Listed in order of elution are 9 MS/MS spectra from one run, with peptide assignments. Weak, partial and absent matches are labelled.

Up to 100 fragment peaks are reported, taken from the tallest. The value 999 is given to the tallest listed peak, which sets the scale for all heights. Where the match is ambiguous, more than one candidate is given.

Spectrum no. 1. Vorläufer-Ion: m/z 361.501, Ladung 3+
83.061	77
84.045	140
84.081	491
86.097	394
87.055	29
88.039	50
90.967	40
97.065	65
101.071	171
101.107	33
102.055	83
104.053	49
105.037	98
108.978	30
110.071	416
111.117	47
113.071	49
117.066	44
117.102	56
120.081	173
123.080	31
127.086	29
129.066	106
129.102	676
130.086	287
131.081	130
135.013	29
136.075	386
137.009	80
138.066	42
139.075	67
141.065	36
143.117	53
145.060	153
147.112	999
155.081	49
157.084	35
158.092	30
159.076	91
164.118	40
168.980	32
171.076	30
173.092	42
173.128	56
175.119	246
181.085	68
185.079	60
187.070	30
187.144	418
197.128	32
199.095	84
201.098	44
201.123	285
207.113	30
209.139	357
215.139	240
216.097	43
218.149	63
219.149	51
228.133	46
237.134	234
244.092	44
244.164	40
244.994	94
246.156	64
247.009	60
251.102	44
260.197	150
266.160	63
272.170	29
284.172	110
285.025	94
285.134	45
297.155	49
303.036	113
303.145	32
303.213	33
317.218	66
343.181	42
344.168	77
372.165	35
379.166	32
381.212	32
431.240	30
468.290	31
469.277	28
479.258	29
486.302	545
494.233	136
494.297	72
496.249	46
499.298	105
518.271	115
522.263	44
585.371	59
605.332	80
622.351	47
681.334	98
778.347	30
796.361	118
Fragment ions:
84.081 imm(K-NH3)
101.107 imm(K)
110.071 imm(H)
120.081 imm(F)
129.102 y1-H2O
130.086 y1-NH3
131.081 a2
136.075 imm(Y)
141.065 b2-H2O
147.112 y1
159.076 b2
216.097 b3
244.092 internal GAN(+0.98)
266.160 y2-H2O
284.172 y2
372.165 internal SFH
431.240 y3
518.271 y4
681.334 y5
778.347 y6-H2O
796.361 y6
Putative IDs:
  ASGAN(+0.98)YSFHK | 0.99
Monoisotopic mass: 1081.4829 Da
Backbone bonds with an ion: 8 of 9
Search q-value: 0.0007
Neutral mass: 1081.481 Da

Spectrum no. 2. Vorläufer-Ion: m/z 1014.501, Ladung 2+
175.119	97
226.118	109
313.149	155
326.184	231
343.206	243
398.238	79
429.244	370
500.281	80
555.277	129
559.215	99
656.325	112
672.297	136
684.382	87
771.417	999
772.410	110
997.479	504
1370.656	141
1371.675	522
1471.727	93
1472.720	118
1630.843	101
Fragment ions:
226.118 internal PGA
313.149 b4
429.244 y4
500.281 y5
555.277 b6
656.325 b7
1370.656 y15
1471.727 y16
1472.720 y16 13C
Putative IDs:
  SPGALETPSAAGSQGNTAPQGK isolated at M+2 | 0.90
Monoisotopic mass: 2024.9763 Da
Backbone bonds with an ion: 5 of 21
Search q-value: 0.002
Neutral mass: 2026.987 Da (M+2 peak)

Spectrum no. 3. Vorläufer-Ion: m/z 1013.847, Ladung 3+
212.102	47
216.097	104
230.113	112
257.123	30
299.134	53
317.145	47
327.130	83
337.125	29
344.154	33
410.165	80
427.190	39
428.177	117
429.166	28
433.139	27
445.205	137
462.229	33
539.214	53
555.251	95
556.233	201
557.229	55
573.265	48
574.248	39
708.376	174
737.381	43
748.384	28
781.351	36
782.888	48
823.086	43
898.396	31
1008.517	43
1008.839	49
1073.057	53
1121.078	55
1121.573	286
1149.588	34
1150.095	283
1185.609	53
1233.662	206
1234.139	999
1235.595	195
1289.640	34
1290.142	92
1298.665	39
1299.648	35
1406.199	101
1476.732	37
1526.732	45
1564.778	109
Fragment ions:
212.102 b2-H2O
216.097 internal SQ
230.113 b2
257.123 internal QQ
299.134 b3-H2O
317.145 b3
344.154 internal SQQ
427.190 b4-H2O
428.177 b4-NH3
445.205 b4
555.251 b5-H2O
556.233 b5-NH3
573.265 b5
708.376 y7
781.351 b8-NH3
782.888 y16(2+)
1073.057 y21(2+)
1121.573 y22(2+)
1150.095 y23(2+)
1185.609 y24(2+)
1234.139 y25(2+)
1289.640 y26-NH3(2+)
1290.142 y26-NH3(2+) 13C
1564.778 y16
Putative IDs:
  QTSQQPAGPPAQQRPPPQGGPPQ(+0.98)PGPGPQR | 0.35
  QTSQQPAGPPAQQRPPPQ(+0.98)GGPPQPGPGPQR | 0.30
  QTSQQPAGPPAQQ(+0.98)RPPPQGGPPQPGPGPQR | 0.10
  QTSQQPAGPPAQ(+0.98)QRPPPQGGPPQPGPGPQR | 0.10
The peaks do not settle the modification site.
Neutral mass: 3038.519 Da

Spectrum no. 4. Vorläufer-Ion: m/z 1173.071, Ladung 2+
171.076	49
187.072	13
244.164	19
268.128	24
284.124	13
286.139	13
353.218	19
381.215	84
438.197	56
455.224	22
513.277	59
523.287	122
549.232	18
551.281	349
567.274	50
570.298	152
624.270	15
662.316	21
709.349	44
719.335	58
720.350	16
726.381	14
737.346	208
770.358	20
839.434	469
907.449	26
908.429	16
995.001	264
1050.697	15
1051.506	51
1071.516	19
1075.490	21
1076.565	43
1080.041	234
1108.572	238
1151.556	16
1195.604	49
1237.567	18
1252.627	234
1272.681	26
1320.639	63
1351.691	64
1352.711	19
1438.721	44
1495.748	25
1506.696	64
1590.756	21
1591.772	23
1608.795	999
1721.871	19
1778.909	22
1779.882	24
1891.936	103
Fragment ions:
171.076 internal P(+15.99)G
187.072 b2
268.128 internal P(+15.99)GP
381.215 internal PP(+15.99)GL
438.197 internal P(+15.99)GPP(+15.99)G
513.277 y5
549.232 b6-H2O
551.281 internal P(+15.99)GPP(+15.99)GL
570.298 y6
709.349 a8
719.335 b8-H2O
726.381 y8
737.346 b8
839.434 y9
995.001 y22(2+)
1071.516 y24-NH3(2+)
1080.041 y24(2+)
1108.572 y12
1195.604 y13
1237.567 b14
1252.627 y14
1351.691 y15
1438.721 y16
1495.748 y17
1506.696 b17
1591.772 y18-NH3
1608.795 y18
1721.871 y19
1778.909 y20
1891.936 y21
Putative IDs:
  GEP(+15.99)GPP(+15.99)GLP(+15.99)GSVGSP(+15.99)GVP(+15.99)GVGPP(+15.99)GAR | 0.65
Neutral mass: 2344.127 Da

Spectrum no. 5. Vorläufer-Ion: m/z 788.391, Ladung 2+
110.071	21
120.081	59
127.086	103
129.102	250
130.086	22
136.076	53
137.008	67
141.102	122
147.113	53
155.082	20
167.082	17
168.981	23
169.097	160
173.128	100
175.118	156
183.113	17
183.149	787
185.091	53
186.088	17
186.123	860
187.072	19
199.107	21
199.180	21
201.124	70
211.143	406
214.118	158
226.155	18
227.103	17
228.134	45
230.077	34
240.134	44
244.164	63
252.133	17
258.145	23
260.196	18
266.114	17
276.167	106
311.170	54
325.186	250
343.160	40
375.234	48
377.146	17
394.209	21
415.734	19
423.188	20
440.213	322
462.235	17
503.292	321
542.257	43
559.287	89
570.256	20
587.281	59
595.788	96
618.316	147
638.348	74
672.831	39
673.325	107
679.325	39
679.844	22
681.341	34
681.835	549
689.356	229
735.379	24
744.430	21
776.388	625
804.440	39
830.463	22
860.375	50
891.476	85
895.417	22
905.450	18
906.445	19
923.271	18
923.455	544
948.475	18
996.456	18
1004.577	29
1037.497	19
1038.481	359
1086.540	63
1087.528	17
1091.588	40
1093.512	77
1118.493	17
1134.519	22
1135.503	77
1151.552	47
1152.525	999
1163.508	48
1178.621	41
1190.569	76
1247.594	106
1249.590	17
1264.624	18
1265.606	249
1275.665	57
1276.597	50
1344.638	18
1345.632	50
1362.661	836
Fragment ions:
120.081 imm(F)
173.128 internal VT-CO
175.118 y1
183.113 internal VT-H2O
183.149 internal PL-CO
186.123 a2
187.072 internal AD
201.124 internal VT
211.143 internal PL
214.118 b2
228.134 internal LN
230.077 internal NN(+0.98)
276.167 y2
311.170 b3
325.186 internal PLN
343.160 internal LNN(+0.98)
375.234 y3
377.146 internal NN(+0.98)F
440.213 internal PLNN(+0.98)
462.235 y8(2+)
503.292 y4
587.281 internal PLNN(+0.98)F
618.316 y5
672.831 y12-H2O(2+)
673.325 y12-NH3(2+)
681.835 y12(2+)
689.356 y6
776.388 y7
905.450 y8-H2O
923.455 y8
1038.481 y9
1134.519 y10-H2O
1135.503 y10-NH3
1152.525 y10
1247.594 y11-H2O
1265.606 y11
1345.632 y12-NH3
1362.661 y12
Putative IDs:
  NVPLNN(+0.98)FSADQVTR | 0.95
Monoisotopic mass: 1574.7689 Da
Backbone bonds with an ion: 12 of 13
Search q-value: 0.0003
Protein match: NADH dehydrogenase [ubiquinone] 1 alpha subcomplex subunit 2 (NDUFA2, H9EV74)
Species: Macaca mulatta
Neutral mass: 1574.767 Da

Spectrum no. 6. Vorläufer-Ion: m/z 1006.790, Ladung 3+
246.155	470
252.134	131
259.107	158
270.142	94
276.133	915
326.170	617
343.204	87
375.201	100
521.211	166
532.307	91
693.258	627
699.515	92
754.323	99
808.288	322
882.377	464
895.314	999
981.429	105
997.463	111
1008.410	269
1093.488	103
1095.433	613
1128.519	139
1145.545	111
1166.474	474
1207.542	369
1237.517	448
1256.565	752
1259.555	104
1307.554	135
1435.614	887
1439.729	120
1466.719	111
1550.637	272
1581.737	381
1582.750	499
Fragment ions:
246.155 y2
252.134 internal PTA-H2O
259.107 b2-NH3
270.142 internal PTA
276.133 b2
326.170 internal PLD
375.201 b3
521.211 y4
693.258 y6
808.288 y7
895.314 y8
997.463 b9
1008.410 y9
1095.433 y10
1128.519 b10
1166.474 y11
1237.517 y12
1256.565 b11
1435.614 y14
1466.719 b13
1550.637 y15
1581.737 b14
1582.750 b14 13C
Putative IDs:
  FQVPTAHSEMQPLDPTAASISDGDC(+57.02)DAR isolated at M+2 | 0.99
Monoisotopic mass: 3015.3338 Da
Backbone bonds with an ion: 16 of 27
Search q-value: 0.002
Protein match: Family with sequence similarity 219 member A (FAM219A, F7HCD2)
Species: Macaca mulatta
Neutral mass: 3017.348 Da (M+2 peak)

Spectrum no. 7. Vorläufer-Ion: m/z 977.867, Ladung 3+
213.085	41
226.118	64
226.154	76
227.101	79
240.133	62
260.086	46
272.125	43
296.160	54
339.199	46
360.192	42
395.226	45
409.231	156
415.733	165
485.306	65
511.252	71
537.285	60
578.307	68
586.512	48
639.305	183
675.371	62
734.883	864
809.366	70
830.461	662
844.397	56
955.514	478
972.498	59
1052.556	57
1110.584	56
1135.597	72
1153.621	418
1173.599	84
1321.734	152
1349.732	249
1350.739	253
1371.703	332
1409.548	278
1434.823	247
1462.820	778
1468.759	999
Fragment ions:
226.118 internal QP
227.101 internal EP
296.160 internal PTP
395.226 internal PTPV
409.231 y3
415.733 y8(2+)
511.252 internal PPTSQ
537.285 y5
578.307 y11-H2O(2+)
639.305 internal PPTSQQ
675.371 b13(2+)
734.883 y14(2+)
830.461 y8
955.514 b9
1052.556 b10
1135.597 b11-H2O
1153.621 b11
1173.599 y11
1321.734 a13
1349.732 b13
1350.739 b13 13C
1371.703 y13
1434.823 a14
1462.820 b14
1468.759 y14
Putative IDs:
  RLLEGSLGEPTPVLPPTSQQPPVGAPHR isolated at M+1 | 0.90
Monoisotopic mass: 2929.5774 Da
Backbone bonds with an ion: 10 of 27
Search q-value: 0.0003
Protein match: Bassoon presynaptic cytomatrix protein (BSN, F7G7A7)
Species: Macaca mulatta
Neutral mass: 2930.579 Da (M+1 peak)

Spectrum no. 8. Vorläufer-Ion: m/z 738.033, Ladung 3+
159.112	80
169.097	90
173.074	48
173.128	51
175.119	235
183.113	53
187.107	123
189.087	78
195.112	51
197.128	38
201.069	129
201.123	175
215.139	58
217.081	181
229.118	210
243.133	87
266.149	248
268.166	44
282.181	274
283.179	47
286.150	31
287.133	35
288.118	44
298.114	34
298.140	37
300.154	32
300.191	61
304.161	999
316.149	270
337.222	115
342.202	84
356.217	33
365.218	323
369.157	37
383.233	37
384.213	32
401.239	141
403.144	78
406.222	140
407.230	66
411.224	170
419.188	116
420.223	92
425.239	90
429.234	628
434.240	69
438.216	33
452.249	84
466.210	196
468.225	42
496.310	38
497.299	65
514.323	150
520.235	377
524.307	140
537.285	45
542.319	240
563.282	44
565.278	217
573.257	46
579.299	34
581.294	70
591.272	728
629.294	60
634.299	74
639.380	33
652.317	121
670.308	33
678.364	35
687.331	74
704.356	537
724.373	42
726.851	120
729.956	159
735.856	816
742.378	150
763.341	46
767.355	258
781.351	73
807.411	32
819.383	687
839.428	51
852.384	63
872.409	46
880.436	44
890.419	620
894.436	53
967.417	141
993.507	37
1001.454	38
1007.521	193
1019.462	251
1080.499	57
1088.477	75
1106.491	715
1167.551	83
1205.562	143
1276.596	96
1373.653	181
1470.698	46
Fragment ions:
159.112 internal SV-CO
169.097 internal PA
173.074 internal PC-CO
173.128 a2
175.119 y1
183.113 b2-H2O
187.107 internal SV
189.087 internal SE-CO
195.112 internal PP
201.069 internal PC
201.123 b2
215.139 internal EI-CO
217.081 internal SE
229.118 internal VE
243.133 internal EI
266.149 internal PPA
268.166 internal PAV
282.181 b3-H2O
286.150 y2-H2O
287.133 y2-NH3
288.118 internal SEA
298.140 internal SVE-H2O
300.154 internal ADL
300.191 b3
304.161 y2
316.149 internal SVE
342.202 internal VEI
365.218 internal PPAV
369.157 internal CPPA
401.239 a4
403.144 internal SEAD
411.224 b4-H2O
419.188 y3
429.234 b4
452.249 internal PPAVS
466.210 internal PCPPA
514.323 a5
520.235 y4
524.307 b5-H2O
542.319 b5
565.278 internal PCPPAV
573.257 y5-H2O
581.294 internal PPAVSE
591.272 y5
687.331 y13(2+)
704.356 y6
724.373 b7-H2O
726.851 y14-H2O(2+)
735.856 y14(2+)
742.378 b7
819.383 y7
839.428 b8
872.409 y8-H2O
890.419 y8
1001.454 y9-H2O
1007.521 b10
1019.462 y9
1088.477 y10-H2O
1106.491 y10
1205.562 y11
1276.596 y12
1373.653 y13
1470.698 y14
Putative IDs:
  LSVEIPCPPAVSEADLATDER | 0.99
Monoisotopic mass: 2211.0729 Da
Backbone bonds with an ion: 18 of 20
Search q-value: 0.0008
Neutral mass: 2211.077 Da

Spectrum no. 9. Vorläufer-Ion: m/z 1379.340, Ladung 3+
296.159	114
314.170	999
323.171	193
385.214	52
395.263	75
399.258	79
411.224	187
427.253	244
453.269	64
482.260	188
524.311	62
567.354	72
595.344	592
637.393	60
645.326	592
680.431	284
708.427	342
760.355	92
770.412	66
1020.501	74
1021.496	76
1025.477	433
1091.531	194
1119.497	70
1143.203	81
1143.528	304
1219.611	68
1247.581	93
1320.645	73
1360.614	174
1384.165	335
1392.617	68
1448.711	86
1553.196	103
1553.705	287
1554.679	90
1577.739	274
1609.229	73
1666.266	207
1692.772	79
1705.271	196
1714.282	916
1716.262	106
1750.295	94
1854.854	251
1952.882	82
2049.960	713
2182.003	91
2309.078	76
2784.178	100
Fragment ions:
296.159 b3-H2O
314.170 b3
323.171 y6(2+)
395.263 internal ALLP
399.258 a4
427.253 b4
524.311 b5
637.393 b6
645.326 y6
680.431 a7
708.427 b7
760.355 y7
1020.501 y9
1021.496 y9 13C
1025.477 y18(2+)
1091.531 y10
1219.611 y11
1320.645 y12
1448.711 y13
1553.196 y28(2+)
1553.705 y28(2+) 13C
1577.739 y14
1692.772 y15
1705.271 y31-H2O(2+)
1714.282 y31(2+)
1854.854 y34(2+)
1952.882 y17
2049.960 y18
2309.078 y20
Putative IDs:
  EALLPLAPPQPASPAEEDKMPPYDEQTQAFIDAAQEAR isolated at M+1 | 0.90
Monoisotopic mass: 4133.9892 Da
Backbone bonds with an ion: 18 of 37
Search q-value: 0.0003
Neutral mass: 4134.998 Da (M+1 peak)

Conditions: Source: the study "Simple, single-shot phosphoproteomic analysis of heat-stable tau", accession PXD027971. The study covers Macaca mulatta and Rattus norvegicus. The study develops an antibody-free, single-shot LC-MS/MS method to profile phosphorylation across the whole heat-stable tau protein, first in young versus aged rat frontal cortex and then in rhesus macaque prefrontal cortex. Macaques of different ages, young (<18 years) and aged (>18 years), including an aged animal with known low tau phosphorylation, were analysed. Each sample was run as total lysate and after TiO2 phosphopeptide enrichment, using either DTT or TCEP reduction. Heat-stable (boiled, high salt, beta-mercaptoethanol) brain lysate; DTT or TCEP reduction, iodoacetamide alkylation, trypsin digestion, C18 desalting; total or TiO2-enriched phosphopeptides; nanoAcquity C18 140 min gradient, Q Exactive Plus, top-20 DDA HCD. The sample: material: dorsolateral prefrontal cortex; time: 15.5 years of age; age group: young; extract: heat-stable fraction, total lysate (unenriched). Proteolysis: trypsin.